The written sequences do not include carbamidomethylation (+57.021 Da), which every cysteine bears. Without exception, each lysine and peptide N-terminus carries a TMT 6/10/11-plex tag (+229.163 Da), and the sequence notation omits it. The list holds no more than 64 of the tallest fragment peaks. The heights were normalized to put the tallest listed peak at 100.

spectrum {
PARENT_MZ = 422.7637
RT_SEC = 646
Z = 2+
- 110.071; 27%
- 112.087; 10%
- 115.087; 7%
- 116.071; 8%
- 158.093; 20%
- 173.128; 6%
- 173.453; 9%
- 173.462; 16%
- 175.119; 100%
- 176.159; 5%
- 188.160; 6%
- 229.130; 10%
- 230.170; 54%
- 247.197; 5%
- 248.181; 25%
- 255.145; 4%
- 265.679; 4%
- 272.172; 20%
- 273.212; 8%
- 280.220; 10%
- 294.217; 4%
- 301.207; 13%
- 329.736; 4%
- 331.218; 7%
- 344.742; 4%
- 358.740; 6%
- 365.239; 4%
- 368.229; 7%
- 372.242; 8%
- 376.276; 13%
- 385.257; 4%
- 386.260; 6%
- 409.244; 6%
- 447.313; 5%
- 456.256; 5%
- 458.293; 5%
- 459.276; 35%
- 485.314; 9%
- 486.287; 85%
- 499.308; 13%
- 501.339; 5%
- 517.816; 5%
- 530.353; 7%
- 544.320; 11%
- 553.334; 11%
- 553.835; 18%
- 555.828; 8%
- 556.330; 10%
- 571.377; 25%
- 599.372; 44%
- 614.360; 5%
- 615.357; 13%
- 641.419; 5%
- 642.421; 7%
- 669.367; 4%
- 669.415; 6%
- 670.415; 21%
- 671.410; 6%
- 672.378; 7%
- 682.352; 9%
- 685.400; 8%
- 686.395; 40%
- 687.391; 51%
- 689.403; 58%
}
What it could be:
1) AGGALAR, 75%
2) something unlisted, 25%
Neutral mass: 843.513 Da
Ions assigned:
112.09 Imm-R-NH3
158.09 y1-NH3
175.12 y1
229.13 y2-NH3
230.17 whole tag
273.21 a1
301.21 b1
458.29 a4
486.29 b4
544.32 y6
571.38 a5
599.37 b5
670.42 b6

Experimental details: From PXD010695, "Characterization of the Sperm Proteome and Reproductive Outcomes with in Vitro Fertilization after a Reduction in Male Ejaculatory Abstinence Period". Taxon: Homo sapiens. Experimental condition: material: sperm from semen; clinical group: normal. The digest was prepared with trypsin. Tandem mass spectra were obtained on Orbitrap Fusion by means of HCD fragmentation.